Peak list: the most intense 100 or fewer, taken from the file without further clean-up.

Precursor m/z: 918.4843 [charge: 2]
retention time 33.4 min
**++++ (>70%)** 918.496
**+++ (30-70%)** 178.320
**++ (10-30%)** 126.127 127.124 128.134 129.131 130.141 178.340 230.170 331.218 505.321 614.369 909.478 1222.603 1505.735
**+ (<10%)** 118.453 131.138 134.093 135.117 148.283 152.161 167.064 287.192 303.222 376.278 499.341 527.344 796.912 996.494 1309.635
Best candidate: (tmt)-TPVSPESSSTEEK(tmt) (very strong)
Modified residues: a TMT 6/10/11-plex tag on the N-terminus and a TMT 6/10/11-plex tag on K13 | Backbone bonds with an ion: 7 of 12 | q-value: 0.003 | Observed mass: 1834.954 Da
Ions assigned: tag reporter 126.13 | tag reporter 127.12 | tag reporter 128.13 | tag reporter 129.13 | tag reporter 130.14 | tag reporter 131.14 | cleaved tag 230.17 | a1 303.22 | b1 331.22 | y1 376.28 | a3 499.34 | y2 505.32 | b3 527.34 | b4 614.37 | y6 909.48 | y7 996.49 | y9 1222.60 | y10 1309.64 | y12 1505.74

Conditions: The sample under study is from Homo sapiens. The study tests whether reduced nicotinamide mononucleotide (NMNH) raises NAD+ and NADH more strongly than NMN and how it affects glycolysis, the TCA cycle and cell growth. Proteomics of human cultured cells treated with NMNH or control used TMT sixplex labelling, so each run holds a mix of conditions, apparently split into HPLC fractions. Conditions of this sample: material: cultured cells. The sample was digested using trypsin. MS instrument: Orbitrap Fusion Lumos | fragmentation: HCD.